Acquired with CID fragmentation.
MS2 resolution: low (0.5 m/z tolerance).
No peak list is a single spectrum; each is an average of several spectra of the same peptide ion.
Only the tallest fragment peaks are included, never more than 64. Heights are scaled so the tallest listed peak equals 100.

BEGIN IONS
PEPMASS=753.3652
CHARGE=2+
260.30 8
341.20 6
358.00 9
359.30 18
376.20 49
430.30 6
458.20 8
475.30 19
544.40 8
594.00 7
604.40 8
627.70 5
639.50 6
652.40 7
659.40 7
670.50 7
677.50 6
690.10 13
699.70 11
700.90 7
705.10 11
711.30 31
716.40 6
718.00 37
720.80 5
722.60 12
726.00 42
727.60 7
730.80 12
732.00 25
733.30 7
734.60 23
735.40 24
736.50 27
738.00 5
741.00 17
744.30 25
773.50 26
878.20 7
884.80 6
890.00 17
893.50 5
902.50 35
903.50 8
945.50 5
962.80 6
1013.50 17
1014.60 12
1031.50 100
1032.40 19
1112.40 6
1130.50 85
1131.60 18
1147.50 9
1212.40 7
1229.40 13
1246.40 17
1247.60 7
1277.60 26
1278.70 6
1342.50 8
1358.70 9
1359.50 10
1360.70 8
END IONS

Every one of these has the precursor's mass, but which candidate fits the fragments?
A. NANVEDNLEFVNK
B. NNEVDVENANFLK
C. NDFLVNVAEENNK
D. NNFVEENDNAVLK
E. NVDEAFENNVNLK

Option D, NNFVEENDNAVLK. Count of matched b and y ions: 1 for A, 6 for B, 2 for C, 19 for D and 5 for E.

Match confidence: 0.99
Matched peaks: 260.30 [y2], 341.20 [y3-H2O], 359.30 [y3], 376.20 [b3], 430.30 [y4], 458.20 [b4-NH3], 475.30 [b4], 544.40 [y5], 604.40 [b5], 639.50 [y11^2], 659.40 [y6], 716.40 [b6-NH3], 733.30 [b6], 744.30 [precursor-H2O^2], 773.50 [y7], 902.50 [y8], 903.50 [y8+i], 945.50 [b8-NH3], 1013.50 [y9-H2O], 1014.60 [y9-H2O+i], 1031.50 [y9], 1032.40 [y9+i], 1130.50 [y10], 1131.60 [y10+i], 1147.50 [b10], 1277.60 [y11], 1278.70 [y11+i], 1359.50 [b12], 1360.70 [b12+i]